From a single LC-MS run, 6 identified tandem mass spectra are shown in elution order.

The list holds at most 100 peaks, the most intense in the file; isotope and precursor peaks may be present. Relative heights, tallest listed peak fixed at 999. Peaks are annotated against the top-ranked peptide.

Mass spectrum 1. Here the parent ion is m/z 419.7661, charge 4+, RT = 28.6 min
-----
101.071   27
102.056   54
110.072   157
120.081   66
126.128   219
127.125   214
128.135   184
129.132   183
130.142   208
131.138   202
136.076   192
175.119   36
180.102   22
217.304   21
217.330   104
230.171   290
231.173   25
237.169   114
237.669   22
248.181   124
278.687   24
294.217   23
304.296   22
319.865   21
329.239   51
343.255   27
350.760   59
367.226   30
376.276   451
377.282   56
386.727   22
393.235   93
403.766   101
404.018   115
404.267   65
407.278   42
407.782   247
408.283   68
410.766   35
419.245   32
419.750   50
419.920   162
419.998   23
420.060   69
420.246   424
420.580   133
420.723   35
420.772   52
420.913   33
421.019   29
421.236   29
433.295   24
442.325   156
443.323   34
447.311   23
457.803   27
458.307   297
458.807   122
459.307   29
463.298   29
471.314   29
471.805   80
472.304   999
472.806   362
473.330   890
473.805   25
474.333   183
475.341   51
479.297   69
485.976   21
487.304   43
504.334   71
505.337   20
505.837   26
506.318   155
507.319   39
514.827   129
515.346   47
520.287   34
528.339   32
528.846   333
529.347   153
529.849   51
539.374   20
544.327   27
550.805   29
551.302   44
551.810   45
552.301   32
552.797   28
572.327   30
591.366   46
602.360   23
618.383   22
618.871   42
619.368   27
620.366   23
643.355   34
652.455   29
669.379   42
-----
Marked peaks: 376.276 -> y1, 473.330 -> y2, 237.169 -> y2++, 367.226 -> y4++, 294.217 -> b1++, 350.760 -> b2++, 407.782 -> b3++, 472.304 -> b4++, 528.846 -> b5++, 602.360 -> b6++, 463.298 -> b4-H2O++, 403.766 -> precursor-CH4SO++++, 102.056 -> E immonium, 230.171 -> cleaved tag, 126.128 -> reporter ion, 127.125 -> reporter ion, 128.135 -> reporter ion, 129.132 -> reporter ion, 130.142 -> reporter ion, 131.138 -> reporter ion, 231.173 -> cleaved tag isotope, 237.669 -> y2++ isotope, 377.282 -> y1 isotope, 404.018 -> precursor-CH4SO++++ isotope, 404.267 -> precursor-CH4SO++++ 2nd isotope, 408.283 -> b3++ isotope, 472.806 -> b4++ isotope, 474.333 -> y2 isotope, 475.341 -> y2 2nd isotope, 529.347 -> b5++ isotope, 529.849 -> b5++ 2nd isotope
Proposed peptides: {"(tmt)-K(tmt)INELM(ox)PK(tmt)": "secure"}
Molecular formula: C67[13C]12H137N14[15N]3O19S
Protein match: Mesencephalic astrocyte-derived neurotrophic factor (Manf, P0C5H9)
Location: 160-167

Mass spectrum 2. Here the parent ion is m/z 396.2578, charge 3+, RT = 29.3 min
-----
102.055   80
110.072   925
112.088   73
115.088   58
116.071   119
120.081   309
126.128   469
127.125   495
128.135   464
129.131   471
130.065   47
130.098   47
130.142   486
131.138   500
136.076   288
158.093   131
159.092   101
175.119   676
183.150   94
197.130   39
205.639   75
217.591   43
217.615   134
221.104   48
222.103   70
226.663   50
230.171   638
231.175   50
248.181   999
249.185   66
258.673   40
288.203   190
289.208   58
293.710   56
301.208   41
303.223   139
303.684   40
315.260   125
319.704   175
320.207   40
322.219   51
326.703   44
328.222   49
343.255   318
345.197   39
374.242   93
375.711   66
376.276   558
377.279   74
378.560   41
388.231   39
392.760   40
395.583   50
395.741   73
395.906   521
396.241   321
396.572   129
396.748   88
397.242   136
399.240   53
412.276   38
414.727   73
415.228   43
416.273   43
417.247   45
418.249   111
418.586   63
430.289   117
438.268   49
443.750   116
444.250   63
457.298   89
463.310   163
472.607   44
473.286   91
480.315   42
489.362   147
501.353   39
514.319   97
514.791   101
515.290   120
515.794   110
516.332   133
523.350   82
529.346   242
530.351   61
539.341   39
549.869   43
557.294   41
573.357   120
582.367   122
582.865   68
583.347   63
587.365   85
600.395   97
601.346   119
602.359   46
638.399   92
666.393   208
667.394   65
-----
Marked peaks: 376.276 -> y1, 489.362 -> y2, 293.710 -> y3++, 343.255 -> b1, 457.298 -> b3, 514.319 -> b4, 601.346 -> b5, 328.222 -> y4-H2O++, 583.347 -> b5-H2O, 315.260 -> a1, 573.357 -> a5, 230.171 -> cleaved tag, 126.128 -> reporter ion, 127.125 -> reporter ion, 128.135 -> reporter ion, 129.131 -> reporter ion, 130.142 -> reporter ion, 131.138 -> reporter ion, 231.175 -> cleaved tag isotope, 377.279 -> y1 isotope
Proposed peptides: {"(tmt)-IGGGSPIK(tmt)": "probable"}
Molecular formula: C48[13C]8H97N11[15N]2O14

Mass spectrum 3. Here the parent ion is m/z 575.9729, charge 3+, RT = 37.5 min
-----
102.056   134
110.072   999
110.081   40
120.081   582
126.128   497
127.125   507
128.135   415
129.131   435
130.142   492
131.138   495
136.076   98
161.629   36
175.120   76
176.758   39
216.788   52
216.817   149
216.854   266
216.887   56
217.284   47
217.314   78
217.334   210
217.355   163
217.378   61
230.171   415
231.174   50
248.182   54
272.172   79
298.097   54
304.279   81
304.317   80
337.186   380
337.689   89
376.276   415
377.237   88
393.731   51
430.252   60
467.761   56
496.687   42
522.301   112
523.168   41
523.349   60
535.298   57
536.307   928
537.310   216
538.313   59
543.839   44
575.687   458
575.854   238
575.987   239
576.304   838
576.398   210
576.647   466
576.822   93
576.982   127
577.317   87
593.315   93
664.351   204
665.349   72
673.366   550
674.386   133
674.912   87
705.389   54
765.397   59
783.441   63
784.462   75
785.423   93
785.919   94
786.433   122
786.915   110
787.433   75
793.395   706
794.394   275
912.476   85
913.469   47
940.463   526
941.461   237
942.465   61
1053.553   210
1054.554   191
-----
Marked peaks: 376.276 -> y1, 536.307 -> y2, 673.366 -> y3, 337.186 -> y3++, 393.731 -> y4++, 430.252 -> b2, 593.315 -> b3, 664.351 -> b4, 793.395 -> b5, 940.463 -> b6, 1053.553 -> b7, 765.397 -> a5, 298.097 -> int. HC(cam), 102.056 -> E immonium, 110.072 -> H immonium, 120.081 -> F immonium, 136.076 -> Y immonium, 230.171 -> cleaved tag, 126.128 -> reporter ion, 127.125 -> reporter ion, 128.135 -> reporter ion, 129.131 -> reporter ion, 130.142 -> reporter ion, 131.138 -> reporter ion, 231.174 -> cleaved tag isotope, 337.689 -> y3++ isotope, 537.310 -> y2 isotope, 538.313 -> y2 2nd isotope, 665.349 -> b4 isotope, 794.394 -> b5 isotope, 941.461 -> b6 isotope, 942.465 -> b6 2nd isotope, 1054.554 -> b7 isotope
Proposed peptides: {"(tmt)-AEYAEFLHC(cam)K(tmt)": "secure"}
Molecular formula: C73[13C]8H122N16[15N]2O21S

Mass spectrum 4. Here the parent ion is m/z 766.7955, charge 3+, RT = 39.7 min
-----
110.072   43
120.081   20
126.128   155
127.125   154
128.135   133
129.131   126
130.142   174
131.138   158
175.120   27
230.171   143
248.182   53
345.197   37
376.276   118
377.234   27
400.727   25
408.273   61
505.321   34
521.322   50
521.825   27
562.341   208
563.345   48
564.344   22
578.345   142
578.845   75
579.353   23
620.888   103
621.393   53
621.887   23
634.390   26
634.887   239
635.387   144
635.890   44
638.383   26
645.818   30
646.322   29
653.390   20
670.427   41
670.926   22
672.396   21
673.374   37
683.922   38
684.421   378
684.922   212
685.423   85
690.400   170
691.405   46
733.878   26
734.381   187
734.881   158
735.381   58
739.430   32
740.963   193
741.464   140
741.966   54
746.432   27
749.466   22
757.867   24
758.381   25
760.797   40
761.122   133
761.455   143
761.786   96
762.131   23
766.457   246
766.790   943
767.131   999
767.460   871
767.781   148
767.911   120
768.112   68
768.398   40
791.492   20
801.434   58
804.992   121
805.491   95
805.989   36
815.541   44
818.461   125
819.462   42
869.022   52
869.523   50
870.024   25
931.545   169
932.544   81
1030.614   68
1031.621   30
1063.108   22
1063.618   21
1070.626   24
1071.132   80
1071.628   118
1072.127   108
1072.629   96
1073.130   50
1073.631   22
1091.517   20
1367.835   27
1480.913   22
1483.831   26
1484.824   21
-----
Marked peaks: 376.276 -> y1, 505.321 -> y2, 562.341 -> y3, 690.400 -> y4, 818.461 -> y5, 931.545 -> y6, 1030.614 -> y7, 1483.831 -> y11, 345.197 -> b1, 815.541 -> b3, 408.273 -> b3++, 521.322 -> b5++, 578.345 -> b6++, 634.887 -> b7++, 1367.835 -> b8, 684.421 -> b8++, 1480.913 -> b9, 740.963 -> b9++, 804.992 -> b10++, 869.022 -> b11++, 672.396 -> y4-H2O, 673.374 -> y4-NH3, 801.434 -> y5-NH3, 400.727 -> y5-H2O++, 760.797 -> precursor-H2O+++, 761.122 -> precursor-NH3+++, 766.790 -> precursor+++, 230.171 -> cleaved tag, 126.128 -> reporter ion, 127.125 -> reporter ion, 128.135 -> reporter ion, 129.131 -> reporter ion, 130.142 -> reporter ion, 131.138 -> reporter ion, 521.825 -> b5++ isotope, 563.345 -> y3 isotope, 564.344 -> y3 2nd isotope, 578.845 -> b6++ isotope, 635.387 -> b7++ isotope, 635.890 -> b7++ 2nd isotope, 684.922 -> b8++ isotope, 685.423 -> b8++ 2nd isotope, 691.405 -> y4 isotope, 741.464 -> b9++ isotope, 741.966 -> b9++ 2nd isotope, 761.455 -> precursor-NH3+++ isotope, 761.786 -> precursor-NH3+++ 2nd isotope, 767.131 -> precursor+++ isotope, 767.460 -> precursor+++ 2nd isotope, 805.491 -> b10++ isotope, 805.989 -> b10++ 2nd isotope, 819.462 -> y5 isotope, 869.523 -> b11++ isotope, 870.024 -> b11++ 2nd isotope, 932.544 -> y6 isotope, 1031.621 -> y7 isotope, 1484.824 -> y11 isotope
Proposed peptides: {"(tmt)-DLK(tmt)PENIVLQQGEK(tmt)": "secure"}
Molecular formula: C94[13C]12H179N22[15N]3O30
Protein match: Inhibitor of nuclear factor kappa-B kinase subunit beta (Ikbkb, Q9QY78)
Location: 145-158

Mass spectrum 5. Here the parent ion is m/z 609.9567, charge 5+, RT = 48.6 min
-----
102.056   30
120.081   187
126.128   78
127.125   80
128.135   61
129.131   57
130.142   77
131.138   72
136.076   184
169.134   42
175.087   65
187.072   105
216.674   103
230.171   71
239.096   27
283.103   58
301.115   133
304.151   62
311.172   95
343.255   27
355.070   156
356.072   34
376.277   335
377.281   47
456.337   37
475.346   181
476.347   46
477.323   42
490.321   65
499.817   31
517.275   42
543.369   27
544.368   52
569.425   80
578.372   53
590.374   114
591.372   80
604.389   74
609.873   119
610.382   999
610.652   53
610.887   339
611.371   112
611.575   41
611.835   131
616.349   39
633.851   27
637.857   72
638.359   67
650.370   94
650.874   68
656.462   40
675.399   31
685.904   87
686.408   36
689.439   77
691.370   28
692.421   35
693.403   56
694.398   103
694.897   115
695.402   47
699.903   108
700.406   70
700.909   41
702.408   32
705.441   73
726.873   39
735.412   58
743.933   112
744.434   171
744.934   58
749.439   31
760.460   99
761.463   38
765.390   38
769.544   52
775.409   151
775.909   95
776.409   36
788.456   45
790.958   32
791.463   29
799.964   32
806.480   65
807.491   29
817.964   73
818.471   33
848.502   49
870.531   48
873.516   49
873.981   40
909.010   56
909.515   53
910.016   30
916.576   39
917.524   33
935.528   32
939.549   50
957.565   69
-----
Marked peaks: 376.277 -> y1, 475.346 -> y2, 604.389 -> y3, 705.441 -> y4, 806.480 -> y5, 735.412 -> y18+++, 616.349 -> b4, 499.817 -> b7++, 650.370 -> b10++, 699.903 -> b11++, 749.439 -> b12++, 799.964 -> b13++, 909.010 -> b15++, 790.958 -> b13-H2O++, 311.172 -> int. PVN, 102.056 -> E immonium, 120.081 -> F immonium, 230.171 -> cleaved tag, 126.128 -> reporter ion, 127.125 -> reporter ion, 128.135 -> reporter ion, 129.131 -> reporter ion, 130.142 -> reporter ion, 131.138 -> reporter ion, 377.281 -> y1 isotope, 476.347 -> y2 isotope, 650.874 -> b10++ isotope, 700.406 -> b11++ isotope, 700.909 -> b11++ 2nd isotope, 791.463 -> b13-H2O++ isotope, 807.491 -> y5 isotope, 909.515 -> b15++ isotope, 910.016 -> b15++ 2nd isotope
Proposed peptides: {"(tmt)-VETGILRPGM(ox)VVTFAPVNITTEVK(tmt)": "secure"}
Molecular formula: C132[13C]8H235N31[15N]2O39S

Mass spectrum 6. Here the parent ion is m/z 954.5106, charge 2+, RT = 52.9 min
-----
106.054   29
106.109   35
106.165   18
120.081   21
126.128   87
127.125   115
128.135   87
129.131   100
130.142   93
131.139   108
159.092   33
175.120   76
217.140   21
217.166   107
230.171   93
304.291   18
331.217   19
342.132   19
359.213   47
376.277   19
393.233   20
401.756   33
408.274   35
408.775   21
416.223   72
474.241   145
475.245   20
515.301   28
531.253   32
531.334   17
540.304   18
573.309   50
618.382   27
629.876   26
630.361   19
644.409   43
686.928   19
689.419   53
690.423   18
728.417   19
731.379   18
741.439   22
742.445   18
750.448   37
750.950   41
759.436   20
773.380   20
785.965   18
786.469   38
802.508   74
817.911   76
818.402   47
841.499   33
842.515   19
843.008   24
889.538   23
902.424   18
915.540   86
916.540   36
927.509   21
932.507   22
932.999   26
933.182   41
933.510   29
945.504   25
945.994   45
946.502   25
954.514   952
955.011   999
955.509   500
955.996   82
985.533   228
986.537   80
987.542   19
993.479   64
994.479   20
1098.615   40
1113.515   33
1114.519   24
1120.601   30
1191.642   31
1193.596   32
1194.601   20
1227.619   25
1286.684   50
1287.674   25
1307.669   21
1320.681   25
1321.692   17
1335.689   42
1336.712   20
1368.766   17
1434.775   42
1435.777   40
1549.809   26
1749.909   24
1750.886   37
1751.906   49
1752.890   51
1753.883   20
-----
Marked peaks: 175.120 -> y1, 915.540 -> y8, 1335.689 -> y12, 1434.775 -> y13, 1549.809 -> y14, 359.213 -> b1, 474.241 -> b2, 573.309 -> b3, 731.379 -> b5, 993.479 -> b7, 1193.596 -> b9, 331.217 -> a1, 945.504 -> precursor-H2O++, 945.994 -> precursor-NH3++, 954.514 -> precursor++, 120.081 -> F immonium, 159.092 -> W immonium, 230.171 -> cleaved tag, 126.128 -> reporter ion, 127.125 -> reporter ion, 128.135 -> reporter ion, 129.131 -> reporter ion, 130.142 -> reporter ion, 131.139 -> reporter ion, 475.245 -> b2 isotope, 916.540 -> y8 isotope, 946.502 -> precursor-NH3++ isotope, 955.011 -> precursor++ isotope, 955.509 -> precursor++ 2nd isotope, 994.479 -> b7 isotope, 1194.601 -> b9 isotope, 1435.777 -> y13 isotope
Proposed peptides: {"(tmt)-EDVGTFDTVLWAIGR": "secure"}
Molecular formula: C84[13C]4H135N20[15N]O26
Protein match: Thioredoxin reductase 2, mitochondrial (Txnrd2, Q9Z0J5)
Location: 306-320
Further peaks fit a co-eluting peptide: (tmt)-QLFALSC(cam)AAEEQGMLPEDLSGVIR [z=3] - 618.382 -> b3, 644.409 -> y6, 689.419 -> b4, 759.436 -> y7, 802.508 -> b5, 889.538 -> b6, 985.533 -> y9, 1098.615 -> y10, 1120.601 -> b8, 1191.642 -> b9, 1286.684 -> y12, 1320.681 -> b10

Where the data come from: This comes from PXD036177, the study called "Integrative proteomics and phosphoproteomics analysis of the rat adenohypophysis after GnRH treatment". Taxon: Rattus norvegicus. Sample conditions: material: adenohypophysis; multiplexed conditions: negative control and GnRH (gonadorelin) treated. Digested with trypsin. For these measurements the instrument was Q Exactive HF and fragmentation was done by HCD.